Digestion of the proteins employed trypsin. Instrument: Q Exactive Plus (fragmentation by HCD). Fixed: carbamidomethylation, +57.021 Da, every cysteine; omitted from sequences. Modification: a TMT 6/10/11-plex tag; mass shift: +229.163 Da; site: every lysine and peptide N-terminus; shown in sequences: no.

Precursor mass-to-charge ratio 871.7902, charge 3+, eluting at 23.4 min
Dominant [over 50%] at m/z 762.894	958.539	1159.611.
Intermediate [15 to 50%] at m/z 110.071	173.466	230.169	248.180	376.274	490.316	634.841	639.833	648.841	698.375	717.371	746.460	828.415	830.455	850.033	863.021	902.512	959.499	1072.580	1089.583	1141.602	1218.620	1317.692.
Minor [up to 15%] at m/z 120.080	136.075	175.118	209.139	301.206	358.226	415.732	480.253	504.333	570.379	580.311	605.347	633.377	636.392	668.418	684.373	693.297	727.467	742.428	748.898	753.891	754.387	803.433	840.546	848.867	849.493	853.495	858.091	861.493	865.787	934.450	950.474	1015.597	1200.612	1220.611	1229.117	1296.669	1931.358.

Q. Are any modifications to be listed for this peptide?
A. No.

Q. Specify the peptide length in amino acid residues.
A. Number of residues: 19.

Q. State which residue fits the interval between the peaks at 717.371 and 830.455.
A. The spacing comes out at 113.084. That corresponds to leucine or isoleucine (L/I), residue mass 113.084.

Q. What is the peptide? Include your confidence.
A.
1) QGSTNLELSHVEMPDIEQK	99%

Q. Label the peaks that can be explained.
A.
  110.071 imm(H)
  230.169 intact tag
  358.226 b1
  376.274 y1
  504.333 y2
  633.377 y3
  639.833 b10-H2O²⁺
  648.841 b10²⁺
  698.375 b11²⁺
  717.371 b5
  746.460 y4
  753.891 b12-H2O²⁺
  754.387 b12-NH3²⁺
  762.894 b12²⁺
  828.415 b13²⁺
  830.455 b6
  861.493 y5
  865.787 parent-H2O³⁺
  934.450 b15²⁺
  958.539 y6
  959.499 b7
  1072.580 b8
  1089.583 y7
  1141.602 b9-H2O
  1159.611 b9
  1200.612 y8-H2O
  1218.620 y8
  1296.669 b10
  1317.692 y9

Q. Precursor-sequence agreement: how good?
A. Expected m/z 871.7913; deviation -1.3 ppm.

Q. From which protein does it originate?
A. FAD-binding domain-containing protein (CTHT_0033290, G0S5K6, Chaetomium thermophilum), residues 82 to 100.

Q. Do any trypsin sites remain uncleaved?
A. None were missed.

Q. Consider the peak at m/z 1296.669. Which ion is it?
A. The signal at m/z 1296.669 corresponds to b10, namely the first 10 residues (QGSTNLELSH), charge 1+.